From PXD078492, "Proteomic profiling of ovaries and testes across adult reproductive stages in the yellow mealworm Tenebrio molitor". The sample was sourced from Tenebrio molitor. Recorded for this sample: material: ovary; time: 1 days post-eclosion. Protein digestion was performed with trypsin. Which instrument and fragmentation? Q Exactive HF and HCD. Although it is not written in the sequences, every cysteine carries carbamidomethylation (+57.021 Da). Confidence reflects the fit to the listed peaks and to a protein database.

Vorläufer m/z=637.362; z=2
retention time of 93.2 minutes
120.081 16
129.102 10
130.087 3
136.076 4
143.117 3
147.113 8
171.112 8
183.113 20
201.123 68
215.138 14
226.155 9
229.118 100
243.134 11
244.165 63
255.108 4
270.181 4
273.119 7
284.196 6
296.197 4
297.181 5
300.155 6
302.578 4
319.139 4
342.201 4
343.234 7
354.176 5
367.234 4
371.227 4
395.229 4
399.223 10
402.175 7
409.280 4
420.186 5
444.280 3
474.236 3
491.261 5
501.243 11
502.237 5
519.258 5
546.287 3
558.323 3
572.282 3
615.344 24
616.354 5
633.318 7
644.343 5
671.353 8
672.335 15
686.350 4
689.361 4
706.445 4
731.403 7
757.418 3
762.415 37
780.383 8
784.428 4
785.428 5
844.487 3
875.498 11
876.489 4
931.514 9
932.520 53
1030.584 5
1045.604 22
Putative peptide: VEIGLFGNTVPK [high]
Modified residues: none | Calculated mass: 1272.7078 Da | Backbone bonds with an ion: 10 of 11 | Protein match: Peptidyl-prolyl cis-trans isomerase (GEV33_011088, A0A8J6HC67) | Organism: Tenebrio molitor | Neutral mass: 1272.709 Da | Residues the ladder does not order: V1-E2
Matched peaks:
y1	147.113
y2	244.165
y3	343.234
y4	444.280
y5	558.323
y6	615.344
y7	762.415
y8	875.498
y9	932.520
y10	1045.604
b2	229.118
b3	342.201
b4	399.223
y1-H2O	129.102
y1-NH3	130.087
y2-H2O	226.155
a2	201.123
a4	371.227
int(IG-CO)	143.117
int(IG)	171.112
int(EI-CO)	215.138
int(EI)	243.134
int(GNT-H2O)	255.108
int(GNT)	273.119
int(IGL)	284.196
int(EIG)	300.155
int(FGN)	319.139
int(FGNT)	420.186
imm. F	120.081